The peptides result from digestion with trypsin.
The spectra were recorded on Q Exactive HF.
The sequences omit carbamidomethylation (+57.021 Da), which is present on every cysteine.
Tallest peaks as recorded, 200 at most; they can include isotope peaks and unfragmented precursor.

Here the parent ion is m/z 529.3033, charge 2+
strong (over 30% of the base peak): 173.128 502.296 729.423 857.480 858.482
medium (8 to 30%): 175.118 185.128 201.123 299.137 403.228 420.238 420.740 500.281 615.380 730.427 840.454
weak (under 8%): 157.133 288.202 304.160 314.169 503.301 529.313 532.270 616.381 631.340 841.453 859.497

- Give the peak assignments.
  175.118 [y1], 304.160 [y2], 403.228 [y3], 502.296 [y4], 615.380 [y5], 729.423 [y6], 857.480 [y7], 201.123 [b2], 840.454 [y7-NH3], 420.238 [y7-H2O(2+)], 173.128 [a2], 420.740 [y7-H2O(2+) isotope], 503.301 [y4 isotope], 616.381 [y5 isotope], 730.427 [y6 isotope], 841.453 [y7-NH3 isotope], 858.482 [y7 isotope]

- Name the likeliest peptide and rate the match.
  1) TVQNLVVER	secure, 99%

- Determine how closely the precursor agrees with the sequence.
  The expected m/z is 529.3037, making the error -0.7 ppm.

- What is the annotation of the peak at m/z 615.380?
  m/z 615.380 is identified as y5, representing the last 5 residues (LVVER), charge 1+.